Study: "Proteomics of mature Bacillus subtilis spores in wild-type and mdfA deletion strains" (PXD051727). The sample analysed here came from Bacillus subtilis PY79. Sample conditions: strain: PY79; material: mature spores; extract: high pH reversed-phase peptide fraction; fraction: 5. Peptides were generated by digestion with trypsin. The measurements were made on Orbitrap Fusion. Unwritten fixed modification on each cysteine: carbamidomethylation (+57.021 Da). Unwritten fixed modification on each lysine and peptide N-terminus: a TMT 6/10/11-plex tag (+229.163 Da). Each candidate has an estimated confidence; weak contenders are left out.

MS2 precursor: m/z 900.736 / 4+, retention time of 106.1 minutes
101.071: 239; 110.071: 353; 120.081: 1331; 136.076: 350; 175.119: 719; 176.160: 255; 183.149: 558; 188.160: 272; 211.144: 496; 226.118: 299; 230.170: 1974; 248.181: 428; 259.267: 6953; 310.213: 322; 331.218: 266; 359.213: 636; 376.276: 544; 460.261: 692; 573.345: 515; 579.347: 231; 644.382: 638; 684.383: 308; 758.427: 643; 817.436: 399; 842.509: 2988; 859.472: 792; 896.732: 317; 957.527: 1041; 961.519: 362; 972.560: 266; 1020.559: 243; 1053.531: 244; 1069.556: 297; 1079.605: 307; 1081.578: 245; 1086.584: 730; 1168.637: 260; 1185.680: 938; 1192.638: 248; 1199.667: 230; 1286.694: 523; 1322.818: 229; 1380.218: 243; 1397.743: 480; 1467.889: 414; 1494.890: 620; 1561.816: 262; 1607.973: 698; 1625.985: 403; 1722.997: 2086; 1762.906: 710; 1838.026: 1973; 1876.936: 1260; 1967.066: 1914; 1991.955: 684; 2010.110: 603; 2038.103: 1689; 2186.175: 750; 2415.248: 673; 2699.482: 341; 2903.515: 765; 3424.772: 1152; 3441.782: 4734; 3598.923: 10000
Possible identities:
  ETIANTLGRPLVLN[Deamidated]DEAFQSIEDYFKR isolated at M+1: 0.90
Chemical formula: C156[13C]8H258N38[15N]2O50
Calculated monoisotopic mass: 3597.9085 Da
Intensity explained: 63%
Protein's organism: Bacillus subtilis
Residues whose order the peaks leave open: G8-R9, P10-V12, F18-Q19, Y24-K26
Peak labels: 175.119 y1, 842.509 y4, 957.527 y5, 1086.584 y6, 1199.667 y7, 1286.694 y8, 1561.816 y10, 1876.936 y13, 1991.955 y14, 359.213 b1, 460.261 b2, 573.345 b3, 644.382 b4, 758.427 b5, 859.472 b6, 972.560 b7, 1185.680 b9, 1494.890 b12, 1607.973 b13, 1722.997 b14, 1838.026 b15, 1967.066 b16, 2038.103 b17, 1069.556 y6-NH3, 331.218 a1, 2010.110 a17, 3598.923 parent, 183.149 internal PL-CO, 211.144 internal PL, 310.213 internal PLV, 101.071 imm Q, 120.081 imm F, 136.076 imm Y, 230.170 whole tag